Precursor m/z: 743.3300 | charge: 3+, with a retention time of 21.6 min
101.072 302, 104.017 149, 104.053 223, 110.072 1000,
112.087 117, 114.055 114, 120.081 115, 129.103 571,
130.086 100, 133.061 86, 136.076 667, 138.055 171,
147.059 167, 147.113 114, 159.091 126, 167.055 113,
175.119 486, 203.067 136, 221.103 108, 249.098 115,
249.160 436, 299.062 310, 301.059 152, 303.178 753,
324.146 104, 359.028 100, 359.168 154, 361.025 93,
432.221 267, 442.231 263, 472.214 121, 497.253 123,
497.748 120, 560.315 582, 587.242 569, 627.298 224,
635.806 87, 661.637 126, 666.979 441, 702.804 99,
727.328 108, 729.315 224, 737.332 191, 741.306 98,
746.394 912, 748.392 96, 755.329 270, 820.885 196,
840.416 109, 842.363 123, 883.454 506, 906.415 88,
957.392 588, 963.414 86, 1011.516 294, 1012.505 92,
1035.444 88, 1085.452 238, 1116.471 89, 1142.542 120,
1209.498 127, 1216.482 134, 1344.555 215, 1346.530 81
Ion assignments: 101.072 = immonium Q, 104.053 = immonium M, 110.072 = immonium H, 112.087 = immonium R-NH3, 159.091 = immonium W, 175.119 = y(1), 203.067 = internal DS, 303.178 = y(2), 324.146 = internal HW, 359.168 = internal DSR, 432.221 = y(3), 442.231 = y(6)^2, 497.253 = y(7)-H2O^2, 497.748 = y(7)-NH3^2, 560.315 = y(4), 627.298 = y(9)-NH3^2, 635.806 = y(9)^2, 666.979 = y(16)^3, 737.332 = parent-H2O^3, 746.394 = y(5), 820.885 = y(13)^2, 883.454 = y(6), 963.414 = b(16)^2, 1011.516 = y(7)
Proposed peptide: [Carbamyl]-ADSRDPASDQMQHWKEQR, high, 90%
Mods: carbamylation on the N-terminus
Chemical formula: C90H138N32O33S
Calculated monoisotopic mass: 2226.9825 Da
Bonds covered: 10 of 17
Organism: Homo sapiens
Residues whose order the peaks leave open: A1-D2, S3-D5, P6-D9, Q10-M11

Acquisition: Organism of origin: Homo sapiens. Digestion: trypsin. Tandem mass spectra were obtained by HCD.